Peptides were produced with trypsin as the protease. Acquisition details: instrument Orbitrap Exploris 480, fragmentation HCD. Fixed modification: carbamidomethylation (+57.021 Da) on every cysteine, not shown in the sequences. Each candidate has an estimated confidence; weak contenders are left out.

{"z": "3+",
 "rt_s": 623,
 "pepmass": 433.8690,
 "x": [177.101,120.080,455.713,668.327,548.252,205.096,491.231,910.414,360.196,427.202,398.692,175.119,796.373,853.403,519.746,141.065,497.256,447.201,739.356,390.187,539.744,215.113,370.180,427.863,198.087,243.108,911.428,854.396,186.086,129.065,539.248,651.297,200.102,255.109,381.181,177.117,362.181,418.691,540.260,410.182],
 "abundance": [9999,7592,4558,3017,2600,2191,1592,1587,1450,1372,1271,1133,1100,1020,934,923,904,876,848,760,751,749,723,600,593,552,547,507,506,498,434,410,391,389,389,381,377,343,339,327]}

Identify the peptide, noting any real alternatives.
GFGGAGGGAGNHGQR
Reliability: near certain, 99%
Competing matches: none found

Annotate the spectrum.
  120.080 Imm-F
  129.065 internal GA
  175.119 y1
  177.101 a2
  186.086 internal GQ
  205.096 b2
  243.108 internal AGN
  360.196 y3
  370.180 y7²⁺
  398.692 y8²⁺
  418.691 y9-NH3²⁺
  427.202 y9²⁺
  427.863 precursor-H2O³⁺
  447.201 b6
  455.713 y10²⁺
  491.231 y11²⁺
  497.256 y4
  519.746 y12²⁺
  539.744 y13-NH3²⁺
  548.252 y13²⁺
  651.297 y6-NH3
  668.327 y6
  739.356 y7
  796.373 y8
  853.403 y9
  910.414 y10

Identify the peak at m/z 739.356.
The signal at m/z 739.356 is annotated y7: the last 7 residues (AGNHGQR), charge 1+.

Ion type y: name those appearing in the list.
y1, y3, y4, y6, y7, y8, y9, y10, y11, y12 and y13.